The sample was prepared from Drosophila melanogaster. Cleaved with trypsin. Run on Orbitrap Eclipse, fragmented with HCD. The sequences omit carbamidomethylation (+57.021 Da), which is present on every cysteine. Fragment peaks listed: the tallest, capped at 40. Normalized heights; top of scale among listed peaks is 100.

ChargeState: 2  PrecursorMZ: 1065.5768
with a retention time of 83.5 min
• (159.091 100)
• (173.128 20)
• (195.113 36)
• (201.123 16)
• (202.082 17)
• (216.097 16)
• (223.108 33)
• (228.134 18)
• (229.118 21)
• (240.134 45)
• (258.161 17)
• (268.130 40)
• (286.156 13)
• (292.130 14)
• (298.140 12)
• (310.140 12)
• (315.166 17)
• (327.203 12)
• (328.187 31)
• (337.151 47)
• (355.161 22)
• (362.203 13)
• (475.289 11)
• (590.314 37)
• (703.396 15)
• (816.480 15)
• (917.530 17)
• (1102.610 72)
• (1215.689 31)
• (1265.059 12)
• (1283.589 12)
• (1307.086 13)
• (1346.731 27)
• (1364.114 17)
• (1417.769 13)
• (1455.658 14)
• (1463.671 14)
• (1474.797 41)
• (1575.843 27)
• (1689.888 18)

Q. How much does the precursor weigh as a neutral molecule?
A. That works out to 2129.139 Da: (m/z − 1.00728) × 2.

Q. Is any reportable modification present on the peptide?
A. No modifications to list.

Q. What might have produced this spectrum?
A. LDVLNTGAMIGQTLIDLTNK [almost certain, 99%]

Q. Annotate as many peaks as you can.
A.
y10	1102.610
y14	1474.797
y5	590.314
b3	328.187
y11	1215.689
y12	1346.731
y15	1575.843
b2	229.118
internal LN	228.134
y16	1689.888
y8	917.530
internal NT	216.097
a2	201.123
y7	816.480
y6	703.396
y13	1417.769
y3	362.203
internal VLN	327.203
y4	475.289